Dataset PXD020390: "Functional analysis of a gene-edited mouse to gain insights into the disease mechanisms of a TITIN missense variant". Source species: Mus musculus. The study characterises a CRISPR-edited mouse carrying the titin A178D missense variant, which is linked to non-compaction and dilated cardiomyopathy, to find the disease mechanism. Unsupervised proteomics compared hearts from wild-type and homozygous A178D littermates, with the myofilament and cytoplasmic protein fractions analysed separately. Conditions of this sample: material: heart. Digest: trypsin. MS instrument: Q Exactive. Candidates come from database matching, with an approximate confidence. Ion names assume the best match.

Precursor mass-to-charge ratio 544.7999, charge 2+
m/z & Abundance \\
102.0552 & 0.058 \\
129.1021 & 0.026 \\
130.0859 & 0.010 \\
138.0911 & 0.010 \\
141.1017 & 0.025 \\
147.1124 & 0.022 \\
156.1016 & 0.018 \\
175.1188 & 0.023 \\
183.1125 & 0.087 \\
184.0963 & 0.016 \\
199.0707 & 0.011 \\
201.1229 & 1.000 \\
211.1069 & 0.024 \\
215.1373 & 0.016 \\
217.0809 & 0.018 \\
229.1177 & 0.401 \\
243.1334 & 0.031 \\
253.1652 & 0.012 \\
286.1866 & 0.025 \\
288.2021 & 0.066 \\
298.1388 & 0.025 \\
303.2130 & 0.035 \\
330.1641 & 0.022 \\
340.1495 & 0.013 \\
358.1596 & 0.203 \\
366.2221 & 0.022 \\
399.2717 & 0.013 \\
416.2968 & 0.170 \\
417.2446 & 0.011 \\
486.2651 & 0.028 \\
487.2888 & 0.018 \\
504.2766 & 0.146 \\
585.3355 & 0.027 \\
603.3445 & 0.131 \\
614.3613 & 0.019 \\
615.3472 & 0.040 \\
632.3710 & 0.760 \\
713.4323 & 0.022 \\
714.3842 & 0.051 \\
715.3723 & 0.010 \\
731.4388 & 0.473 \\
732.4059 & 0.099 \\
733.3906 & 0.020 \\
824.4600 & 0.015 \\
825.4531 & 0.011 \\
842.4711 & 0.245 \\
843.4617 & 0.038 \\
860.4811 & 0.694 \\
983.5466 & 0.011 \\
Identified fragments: 147.1124 [y1] | 303.2130 [y2] | 416.2968 [y3] | 632.3710 [y5] | 731.4388 [y6] | 366.2221 [y6²⁺] | 860.4811 [y7] | 487.2888 [y8²⁺] | 229.1177 [b2] | 358.1596 [b3] | 129.1021 [y1-H2O] | 130.0859 [y1-NH3] | 286.1866 [y2-NH3] | 399.2717 [y3-NH3] | 614.3613 [y5-H2O] | 615.3472 [y5-NH3] | 713.4323 [y6-H2O] | 842.4711 [y7-H2O] | 843.4617 [y7-NH3] | 211.1069 [b2-H2O] | 340.1495 [b3-H2O] | 201.1229 [a2] | 330.1641 [a3] | 199.0707 [SE-H2O internal] | 215.1373 [LE-CO internal] | 217.0809 [SE internal] | 243.1334 [LE internal] | 486.2651 [SEIR internal] | 102.0552 [Imm-E]
Peptide call: DLEVSEIRK
Chance of being right: 99%
Elemental formula: C46H81N13O17
Intensity explained: 85%
Protein's organism: Mus musculus
Order not shown by the fragments: S5-E6